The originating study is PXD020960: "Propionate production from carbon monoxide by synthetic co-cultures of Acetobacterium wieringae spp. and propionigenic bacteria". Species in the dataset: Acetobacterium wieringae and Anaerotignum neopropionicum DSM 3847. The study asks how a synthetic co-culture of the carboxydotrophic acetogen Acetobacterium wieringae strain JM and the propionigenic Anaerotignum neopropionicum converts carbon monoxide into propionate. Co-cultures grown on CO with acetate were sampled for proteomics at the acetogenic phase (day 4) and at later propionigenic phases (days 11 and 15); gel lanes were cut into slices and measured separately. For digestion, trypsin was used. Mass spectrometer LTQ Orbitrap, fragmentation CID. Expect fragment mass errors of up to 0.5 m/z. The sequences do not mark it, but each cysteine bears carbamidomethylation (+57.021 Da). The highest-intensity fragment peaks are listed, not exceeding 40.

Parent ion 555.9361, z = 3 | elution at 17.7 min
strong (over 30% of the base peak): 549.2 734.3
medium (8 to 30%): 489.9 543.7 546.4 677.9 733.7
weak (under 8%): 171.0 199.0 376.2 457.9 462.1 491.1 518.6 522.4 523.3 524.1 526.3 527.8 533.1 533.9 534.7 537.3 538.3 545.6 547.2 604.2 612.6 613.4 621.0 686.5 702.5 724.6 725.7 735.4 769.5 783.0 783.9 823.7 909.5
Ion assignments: y6^2+ (376.2) | y11^2+ (621.0) | y12^2+ (677.9) | y13^2+ (734.3) | y13^3+ (489.9) | y14^2+ (783.9) | b2 (199.0)
What it could be:
1. VVINM(ox)GLGDCKDNSK, probability 99%
Modifications: oxidation on M5
Elemental formula: C67H116N20O25S2
Mass error: +0.2 ppm
Cleavages seen: 5 of 14
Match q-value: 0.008
Protein match: Large ribosomal subunit protein uL5 (rplE, A0A1F2PKA6)
Protein positions: 34-48
Species: Acetobacterium wieringae
Order not fixed by the main ion series: M5-D9, C10-K15